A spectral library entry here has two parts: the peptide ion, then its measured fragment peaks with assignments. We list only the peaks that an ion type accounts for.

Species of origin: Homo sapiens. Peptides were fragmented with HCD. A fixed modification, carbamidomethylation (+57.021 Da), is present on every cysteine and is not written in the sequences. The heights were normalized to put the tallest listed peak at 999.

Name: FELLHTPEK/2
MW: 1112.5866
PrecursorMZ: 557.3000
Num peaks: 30
110.072 217 immonium H
120.081 952 immonium F
129.102 259 y1-H2O
130.086 141 y1-NH3
147.113 189 y1
199.108 83 int. TP
227.102 90 int. PE
239.113 213 int. HT
249.123 873 a2
251.150 107 int. LH
258.145 90 y2-H2O
277.118 999 b2
306.162 95 y5++
352.199 97 int. LHT
355.197 119 y3-H2O
364.235 88 int. LLH
373.208 624 y3
390.202 235 b3
456.246 83 y4-H2O
465.281 190 int. LLHT
474.258 305 y4
593.303 376 y5-H2O
611.312 202 y5
706.388 122 y6-H2O
723.381 49 b6-H2O
724.395 186 y6
741.399 90 b6
819.476 137 y7-H2O
837.485 341 y7
966.526 83 y8
Confidence in the match: high

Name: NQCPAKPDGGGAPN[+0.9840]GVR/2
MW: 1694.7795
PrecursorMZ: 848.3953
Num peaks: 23
133.043 37 immonium C(cam)
175.119 74 y1
226.082 46 b2-NH3
243.109 282 b2
297.192 320 int. PAK
329.126 63 int. CPA
331.209 510 y3
403.139 322 b3
457.223 61 int. CPAK
543.292 72 y5
571.232 42 b5
647.330 154 y14++
727.349 204 y15++
785.394 247 y9
839.403 41 prec-H2O++
839.880 241 prec-NH3++
900.412 54 y10
911.406 142 b8
997.469 999 y11
1125.562 134 y12
1293.652 509 y14
1365.577 183 b14
1453.668 57 y15
Confidence in the match: high

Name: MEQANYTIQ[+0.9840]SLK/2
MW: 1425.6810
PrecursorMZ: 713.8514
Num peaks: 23
129.103 82 y1-H2O
130.087 58 y1-NH3
136.076 63 immonium Y
147.114 107 y1
200.105 86 int. QA
233.096 600 a2
240.099 199 int. EQ-H2O
258.109 81 int. EQ
261.091 547 b2
278.117 89 int. NY
347.230 366 y3
389.151 448 b3
432.190 116 a4
460.188 220 b4
476.272 538 y4
574.805 585 y10-H2O++
589.357 411 y5
690.406 775 y6
853.471 509 y7
967.516 796 y8
1038.551 999 y9
1149.583 228 y10-NH3
1166.616 599 y10
Confidence in the match: high

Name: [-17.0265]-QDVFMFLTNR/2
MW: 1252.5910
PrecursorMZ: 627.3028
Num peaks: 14
120.081 999 immonium F
175.119 57 y1
272.136 29 y2-NH3
289.159 31 y2
298.140 107 a3
326.134 155 b3
390.211 256 y3
445.207 128 a4
473.203 451 b4
503.293 426 y4
604.240 48 b5
650.362 655 y5
781.397 413 y6
928.469 102 y7
Confidence in the match: high

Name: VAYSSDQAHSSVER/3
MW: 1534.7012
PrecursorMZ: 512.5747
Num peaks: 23
110.072 133 immonium H
136.076 999 immonium Y
143.118 695 a2
171.113 452 b2
175.119 200 y1
207.113 87 int. AY-CO
223.108 140 int. YS-CO
235.108 58 int. AY
251.103 80 int. YS
357.680 58 y6++
448.718 69 y8-NH3++
457.228 62 y8++
490.260 75 y4
514.741 90 y9++
558.258 337 y10++
577.291 299 y5
592.765 65 y11-H2O++
601.774 663 y11++
674.298 168 y12-H2O++
683.307 394 y12++
714.356 388 y6
718.818 67 y13++
785.386 260 y7
Confidence in the match: high